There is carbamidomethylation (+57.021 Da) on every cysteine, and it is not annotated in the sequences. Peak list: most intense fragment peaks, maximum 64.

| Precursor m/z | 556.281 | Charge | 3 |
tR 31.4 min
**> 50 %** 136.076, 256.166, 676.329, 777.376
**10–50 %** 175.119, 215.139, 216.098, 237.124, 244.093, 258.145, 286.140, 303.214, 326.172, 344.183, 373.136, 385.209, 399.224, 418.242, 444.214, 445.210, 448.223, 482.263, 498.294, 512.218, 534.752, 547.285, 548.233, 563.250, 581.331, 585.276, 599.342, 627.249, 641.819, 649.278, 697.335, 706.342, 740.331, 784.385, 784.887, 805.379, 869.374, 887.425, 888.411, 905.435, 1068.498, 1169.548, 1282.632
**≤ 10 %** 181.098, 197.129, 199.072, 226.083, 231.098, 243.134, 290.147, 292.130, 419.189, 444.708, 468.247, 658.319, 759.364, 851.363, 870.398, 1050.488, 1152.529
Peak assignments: 303.214 y2 +RK; 418.242 y3 +D; 547.285 y4 +E; 676.329 y5 +E; 777.376 y6 +T; 905.435 y7 +Q; 1068.498 y8 +Y; 534.752 y8(2+); 1169.548 y9 +T; 585.276 y9(2+); 1282.632 y10 +L; 641.819 y10(2+); 706.342 y11(2+) +E; 784.385 y12(2+) +K(fo); 256.166 b2 +VK(fo); 385.209 b3 +E; 498.294 b4 +L; 599.342 b5 +T; 658.319 y5-H2O; 759.364 y6-H2O; 887.425 y7-H2O; 888.411 y7-NH3; 444.214 y7-H2O(2+); 444.708 y7-NH3(2+); 1050.488 y8-H2O; 1152.529 y9-NH3; 697.335 y11-H2O(2+); 581.331 b5-H2O; 197.129 internal-LT-H2O; 215.139 internal-LT; 231.098 internal-TE; 243.134 internal-EL; 258.145 internal-K(fo)E-CO; 286.140 internal-K(fo)E; 292.130 internal-YQ; 326.172 internal-ELT-H2O; 344.183 internal-ELT; 399.224 internal-K(fo)EL; 136.076 imm(Y); 784.887 y12(2+) 13C
First choice: VK(fo)ELTYQTEEDRK
Chance of being right: 0.60
Close rivals: (fo)-VKELTYQTEEDRK - 0.25
Positional isomers that this scan does not fully resolve.

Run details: Taxonomy: Mus musculus. Experimental condition: material: soleus muscle fiber sarcoplasm, laser-microdissected; extract: tryptic digest. For digestion, trypsin was used. Instrument | Q Exactive.